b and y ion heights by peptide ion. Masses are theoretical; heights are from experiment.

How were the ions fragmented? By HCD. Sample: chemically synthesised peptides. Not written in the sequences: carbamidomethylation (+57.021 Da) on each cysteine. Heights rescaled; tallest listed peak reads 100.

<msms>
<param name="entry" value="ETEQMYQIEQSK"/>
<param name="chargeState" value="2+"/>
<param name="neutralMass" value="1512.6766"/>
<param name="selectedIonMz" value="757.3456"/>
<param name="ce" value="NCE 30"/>
<mz>147.113 231.098 234.145 360.140 362.203 488.199 491.246 604.330 619.239 732.389 895.452 1026.492 1154.551 1283.594</mz>
<intensity>4 8 26 4 21 6 50 42 3 44 100 57 22 11</intensity>
<ann>"y1" "b2" "y2" "b3" "y3" "b4" "y4" "y5" "b5" "y6" "y7" "y8" "y9" "y10"</ann>
</msms>

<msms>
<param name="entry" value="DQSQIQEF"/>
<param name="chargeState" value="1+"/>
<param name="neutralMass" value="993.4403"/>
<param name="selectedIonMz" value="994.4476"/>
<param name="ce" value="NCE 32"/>
<mz>166.086 244.093 331.125 423.187 459.183 572.267</mz>
<intensity>18 100 26 11 45 34</intensity>
<ann>"y1" "b2" "b3" "y3" "b4" "b5"</ann>
</msms>

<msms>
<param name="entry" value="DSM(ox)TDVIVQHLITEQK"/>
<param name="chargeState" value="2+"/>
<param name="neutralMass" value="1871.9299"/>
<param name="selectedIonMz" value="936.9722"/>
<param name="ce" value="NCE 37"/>
<mz>147.113 203.066 275.171 350.102 404.214 451.149 505.262 548.311 566.176 604.854 618.346 665.245 731.430 778.329 868.489 877.397 996.547 1095.616 1142.515 1208.700 1255.599 1307.768 1368.683 1422.795 1523.843</mz>
<intensity>31 19 49 79 17 33 100 5 63 5 68 46 53 19 67 7 29 58 5 41 6 19 3 15 11</intensity>
<ann>"y1" "b2" "y2" "b3" "y3" "b4" "y4" "y9²⁺" "b5" "y10²⁺" "y5" "b6" "y6" "b7" "y7" "b8" "y8" "y9" "b10" "y10" "b11" "y11" "b12" "y12" "y13"</ann>
</msms>

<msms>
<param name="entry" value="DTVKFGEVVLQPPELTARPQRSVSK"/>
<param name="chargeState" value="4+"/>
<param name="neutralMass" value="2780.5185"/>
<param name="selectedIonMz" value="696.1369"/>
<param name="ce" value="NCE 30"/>
<mz>147.113 217.082 438.727 488.261 490.279 522.630 565.325 591.314 621.867 686.389 734.915 777.378 783.442 847.471 876.446 904.013 975.515 1088.599 1216.657</mz>
<intensity>3 2 2 3 4 25 1 1 3 3 17 7 100 18 17 9 13 3 1</intensity>
<ann>"y1" "b2" "b8²⁺" "b9²⁺" "y13³⁺" "y14³⁺" "y10²⁺" "b5" "y11²⁺" "y12²⁺" "y13²⁺" "b7" "y14²⁺" "y15²⁺" "b8" "y16²⁺" "b9" "b10" "b11"</ann>
</msms>

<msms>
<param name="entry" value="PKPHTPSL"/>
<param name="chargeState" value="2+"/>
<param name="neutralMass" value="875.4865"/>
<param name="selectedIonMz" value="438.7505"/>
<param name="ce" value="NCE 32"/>
<mz>110.071 132.102 219.134 226.155 281.161 316.187 329.687 373.203 417.234 554.293 561.314 651.346 779.441</mz>
<intensity>20 35 35 74 8 100 7 16 47 16 17 56 18</intensity>
<ann>"H immonium" "y1" "y2" "b2" "b5²⁺" "y3" "b6²⁺" "b7²⁺" "y4" "y5" "b5" "y6" "y7"</ann>
</msms>

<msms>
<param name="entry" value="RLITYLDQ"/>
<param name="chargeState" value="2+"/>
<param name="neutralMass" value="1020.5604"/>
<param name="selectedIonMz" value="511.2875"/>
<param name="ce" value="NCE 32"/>
<mz>147.076 262.103 270.192 375.187 383.277 484.324 647.388 760.472 875.499</mz>
<intensity>74 58 3 6 18 29 95 67 100</intensity>
<ann>"y1" "y2" "b2" "y3" "b3" "b4" "b5" "b6" "b7"</ann>
</msms>

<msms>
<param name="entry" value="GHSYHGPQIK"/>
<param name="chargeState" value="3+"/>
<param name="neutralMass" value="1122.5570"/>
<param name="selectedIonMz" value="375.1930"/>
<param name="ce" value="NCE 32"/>
<mz>147.113 195.088 243.158 260.197 282.120 291.625 320.135 340.198 368.662 388.255 432.691 445.183 485.308 542.330 582.242 639.263 679.389 864.375</mz>
<intensity>53 100 17 29 34 33 18 19 15 7 21 18 16 36 10 20 9 11</intensity>
<ann>"y1" "b2" "y4²⁺" "y2" "b3" "b5²⁺" "b6²⁺" "y6²⁺" "b7²⁺" "y3" "b8²⁺" "b4" "y4" "y5" "b5" "b6" "y6" "b8"</ann>
</msms>

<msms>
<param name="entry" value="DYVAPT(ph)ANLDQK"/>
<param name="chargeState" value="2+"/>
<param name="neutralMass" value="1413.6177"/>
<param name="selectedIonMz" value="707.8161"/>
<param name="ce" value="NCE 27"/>
<mz>147.113 275.171 279.098 378.166 390.198 449.203 483.718 519.237 568.771 617.325 688.362 966.429 1037.466 1136.535</mz>
<intensity>3 5 100 87 5 23 62 35 8 9 12 74 53 10</intensity>
<ann>"y1" "y2" "b2" "b3" "y3" "b4" "y8²⁺" "y9²⁺" "y10²⁺" "y5" "y6" "y8" "y9" "y10"</ann>
</msms>

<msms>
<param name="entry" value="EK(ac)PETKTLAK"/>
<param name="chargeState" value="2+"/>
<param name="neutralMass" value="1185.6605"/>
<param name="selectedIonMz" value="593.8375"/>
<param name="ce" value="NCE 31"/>
<mz>147.113 218.150 300.155 331.234 432.282 444.263 529.316 560.377 661.424 790.467 887.520</mz>
<intensity>6 4 27 2 5 37 7 3 8 5 100</intensity>
<ann>"y1" "y2" "b2" "y3" "y4" "y8²⁺" "y9²⁺" "y5" "y6" "y7" "y8"</ann>
</msms>

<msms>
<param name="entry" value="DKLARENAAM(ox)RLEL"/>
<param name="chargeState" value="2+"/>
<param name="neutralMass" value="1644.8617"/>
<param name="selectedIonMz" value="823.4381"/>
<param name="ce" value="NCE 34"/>
<mz>244.129 357.213 428.250 485.259 530.330 584.352 636.828 701.877 713.394 748.402 757.891 765.925 898.474 933.482 969.511</mz>
<intensity>29 21 7 7 21 21 14 7 21 21 36 100 14 7 21</intensity>
<ann>"b2" "b3" "b4" "b9²⁺" "y4" "b5" "b11²⁺" "y12²⁺" "b6" "y6" "b13²⁺" "y13²⁺" "b8" "y8" "b9"</ann>
</msms>

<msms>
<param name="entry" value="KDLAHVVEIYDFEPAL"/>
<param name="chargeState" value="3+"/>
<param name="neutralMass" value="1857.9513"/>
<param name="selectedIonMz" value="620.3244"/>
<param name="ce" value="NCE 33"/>
<mz>132.102 203.139 244.129 283.158 300.192 332.692 357.213 382.227 428.250 429.234 446.748 503.290 565.309 584.822 642.335 664.378 715.869 716.361 763.446 780.391 892.489 1005.573 1168.636 1283.663</mz>
<intensity>18 15 3 1 100 2 1 3 2 2 22 19 10 8 64 12 12 10 11 9 13 11 4 10</intensity>
<ann>"y1" "y2" "b2" "b5²⁺" "y3" "b6²⁺" "b3" "b7²⁺" "b4" "y4" "b8²⁺" "b9²⁺" "b5" "b10²⁺" "b11²⁺" "b6" "b12²⁺" "y12²⁺" "b7" "b13²⁺" "b8" "b9" "b10" "b11"</ann>
</msms>